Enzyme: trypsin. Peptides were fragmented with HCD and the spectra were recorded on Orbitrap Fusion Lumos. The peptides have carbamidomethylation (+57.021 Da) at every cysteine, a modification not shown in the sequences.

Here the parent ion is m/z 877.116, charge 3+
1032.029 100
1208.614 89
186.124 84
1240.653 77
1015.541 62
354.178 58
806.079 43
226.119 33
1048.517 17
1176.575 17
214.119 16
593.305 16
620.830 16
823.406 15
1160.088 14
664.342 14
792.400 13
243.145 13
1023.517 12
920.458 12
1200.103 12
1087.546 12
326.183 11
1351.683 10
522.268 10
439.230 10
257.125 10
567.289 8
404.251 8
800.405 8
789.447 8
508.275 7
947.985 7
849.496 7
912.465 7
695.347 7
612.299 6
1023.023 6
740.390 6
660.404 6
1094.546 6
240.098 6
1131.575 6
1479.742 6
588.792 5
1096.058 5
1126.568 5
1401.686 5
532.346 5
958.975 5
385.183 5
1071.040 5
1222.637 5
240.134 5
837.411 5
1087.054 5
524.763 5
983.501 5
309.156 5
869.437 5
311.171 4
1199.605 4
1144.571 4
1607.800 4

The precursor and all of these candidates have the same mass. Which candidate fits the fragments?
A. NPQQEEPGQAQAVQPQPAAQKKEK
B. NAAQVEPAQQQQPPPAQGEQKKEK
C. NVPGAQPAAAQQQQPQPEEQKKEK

The peptide is NVPGAQPAAAQQQQPQPEEQKKEK (C). Series b and y, matched ions: 3 for A, 7 for B and 21 for C.

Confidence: 99%
Fragment assignments:
- y3, 404.251
- y4, 532.346
- y5, 660.404
- y6, 789.447
- y8, 1015.541
- y8++, 508.275
- y10, 1240.653
- y10++, 620.830
- y15++, 912.465
- y16++, 947.985
- y17++, 983.501
- y18++, 1032.029
- y19++, 1096.058
- y20++, 1131.575
- y21++, 1160.088
- y22++, 1208.614
- y22+++, 806.079
- b2, 214.119
- b3, 311.171
- b5, 439.230
- b6, 567.289
- b7, 664.342
- y9-NH3, 1126.568
- y10-H2O, 1222.637
- y11-NH3, 1351.683
- y12-NH3, 1479.742
- y13-NH3, 1607.800
- y18-H2O++, 1023.023
- y18-NH3++, 1023.517
- y19-H2O++, 1087.054
- y19-NH3++, 1087.546
- y22-H2O++, 1199.605
- y22-NH3++, 1200.103
- a2, 186.124
- internal QP, 226.119
- internal PAA, 240.134
- internal QQ, 257.125
- internal QQP, 354.178
- internal QQQ, 385.183
- internal PGAQPA, 522.268
- internal PEEQK, 612.299
- internal PEEQKK, 740.390